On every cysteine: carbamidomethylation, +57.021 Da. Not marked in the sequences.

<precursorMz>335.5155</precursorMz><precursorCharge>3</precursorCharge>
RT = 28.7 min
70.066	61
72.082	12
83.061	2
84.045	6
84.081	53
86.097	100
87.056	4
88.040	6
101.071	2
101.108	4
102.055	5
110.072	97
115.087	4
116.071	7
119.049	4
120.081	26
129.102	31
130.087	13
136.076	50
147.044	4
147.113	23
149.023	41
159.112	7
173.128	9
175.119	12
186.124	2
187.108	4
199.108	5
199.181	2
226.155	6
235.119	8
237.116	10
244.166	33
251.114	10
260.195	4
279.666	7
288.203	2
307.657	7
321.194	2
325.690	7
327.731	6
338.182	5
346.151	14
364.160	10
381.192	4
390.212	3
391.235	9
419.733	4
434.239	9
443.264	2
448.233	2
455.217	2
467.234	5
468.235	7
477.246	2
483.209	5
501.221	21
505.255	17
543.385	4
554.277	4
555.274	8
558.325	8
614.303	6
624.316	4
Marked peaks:
147.113 → y1
244.166 → y2
391.235 → y3
321.194 → y5²⁺
434.239 → y7²⁺
235.119 → b2
364.160 → b3
501.221 → b4
251.114 → b4²⁺
614.303 → b5
307.657 → b5²⁺
381.192 → b6²⁺
129.102 → y1-H2O
130.087 → y1-NH3
226.155 → y2-H2O
346.151 → b3-H2O
483.209 → b4-H2O
477.246 → internal PEHI
624.316 → internal PEHIF
70.066 → imm P
84.045 → imm E-H2O
84.081 → imm K-NH3
86.097 → imm L/I
101.108 → imm K
102.055 → imm E
110.072 → imm H
120.081 → imm F
Putative peptide: HPEHIFPK (confidence 99%)
Formula: C48H69N13O11; Calculated mass: 1003.5240 Da; Error: +0.7 ppm; Backbone bonds with an ion: 7 of 7; Organism: Mus musculus; Neutral mass: 1003.525 Da

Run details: The sample was sourced from Mus musculus. Proteins were proteolysed with trypsin. The instrument in this experiment was Q Exactive; ions were fragmented by HCD.